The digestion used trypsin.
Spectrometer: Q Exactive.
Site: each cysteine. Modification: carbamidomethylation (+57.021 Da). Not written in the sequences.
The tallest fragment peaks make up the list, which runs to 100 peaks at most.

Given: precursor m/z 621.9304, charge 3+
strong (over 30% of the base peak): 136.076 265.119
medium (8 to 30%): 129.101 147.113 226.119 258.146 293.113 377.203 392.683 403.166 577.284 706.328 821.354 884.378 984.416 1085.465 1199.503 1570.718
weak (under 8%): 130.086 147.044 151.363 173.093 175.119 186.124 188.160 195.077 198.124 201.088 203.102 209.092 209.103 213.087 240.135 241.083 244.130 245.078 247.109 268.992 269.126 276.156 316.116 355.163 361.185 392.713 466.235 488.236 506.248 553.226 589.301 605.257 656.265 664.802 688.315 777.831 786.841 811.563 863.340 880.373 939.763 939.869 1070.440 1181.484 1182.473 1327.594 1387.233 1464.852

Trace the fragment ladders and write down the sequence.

The 3+ precursor at m/z 621.9304 corresponds to a neutral mass of 1862.769 Da.

y ladder, starting at 19.018 for water plus a proton, read from the C-terminus:
y1 147.113: +128.095 = K
y2 276.156: +129.043 = E
y3 377.203: +101.047 = T
y4 506.248: +129.045 = E
y5 577.284: +71.036 = A
y6 706.328: +129.044 = E
y7 821.354: +115.026 = D
y8 984.416: +163.062 = Y
y9 1085.465: +101.049 = T
y10 1199.503: +114.038 = N
y11 1327.594: +128.091 = K
Delta (MH+ - last y): 536.18 = a gap, left open

b-ion ladder, read starting at the N-terminus, from a single proton (1.007):
b2 293.113: +292.106 = a gap that may be E + Y (this step gives no order)
b? 880.373: +587.260 = a gap, left open

The complement of y 1327.594 lies 244.08 from b 293.113: a gap that may be D + E, or M(+15.99) + P (this step gives no order)

Result: <gap 292.106><gap 244.08>KNTYDEAETEK, incomplete where a mass is shown.

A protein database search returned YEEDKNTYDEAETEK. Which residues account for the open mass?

292.106 = YE (calculated 292.106)
244.08 = ED (calculated 244.070)
Calculated mass 1862.769 Da; observed 1862.769 Da.

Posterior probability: 0.99
What each peak is: y1-H2O at 129.101, y1-NH3 at 130.086, imm Y at 136.076, y1 at 147.113, int EA-CO at 173.093, int EA at 201.088, int DK at 244.130, int ED at 245.078, y2-H2O at 258.146, a2 at 265.119, y2 at 276.156, b2 at 293.113, int DEA at 316.116, y3 at 377.203, y4-H2O at 488.236, y4 at 506.248, y5 at 577.284, y6-H2O at 688.315, y6 at 706.328, y13-NH3 2+ at 777.831, y7 at 821.354, b7-NH3 at 863.340, b7 at 880.373, y8 at 984.416, y9 at 1085.465, y10-NH3 at 1182.473, y10 at 1199.503, y11 at 1327.594